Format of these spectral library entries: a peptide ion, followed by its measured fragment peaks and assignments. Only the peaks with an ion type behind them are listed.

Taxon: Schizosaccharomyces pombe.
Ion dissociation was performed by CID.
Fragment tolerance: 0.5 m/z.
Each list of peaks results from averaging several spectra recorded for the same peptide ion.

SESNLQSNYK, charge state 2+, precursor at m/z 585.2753
217.10	9	b2
424.20	6	y3
477.50	9	y8^2+
503.30	5	a5
511.20	30	y4
513.30	5	b5-H2O
514.20	7	b5-NH3
531.20	12	b5
576.50	100	precursor-H2O^2+
639.30	33	y5
640.30	5	y5 isotope
659.20	10	b6
752.40	11	y6
866.50	7	y7
936.40	4	y8-NH3
953.40	35	y8
954.50	18	y8 isotope
Estimated confidence: 0.99

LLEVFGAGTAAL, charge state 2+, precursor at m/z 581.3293
356.10	14	b3
432.20	40	y5
455.10	30	b4
503.20	9	y6
602.30	33	b5
603.40	10	b5 isotope
707.30	100	y8
712.30	8	b7-H2O
730.30	68	b7
731.40	15	b7 isotope
787.20	9	b8
806.20	14	y9
959.40	16	b10
Estimated confidence: 0.99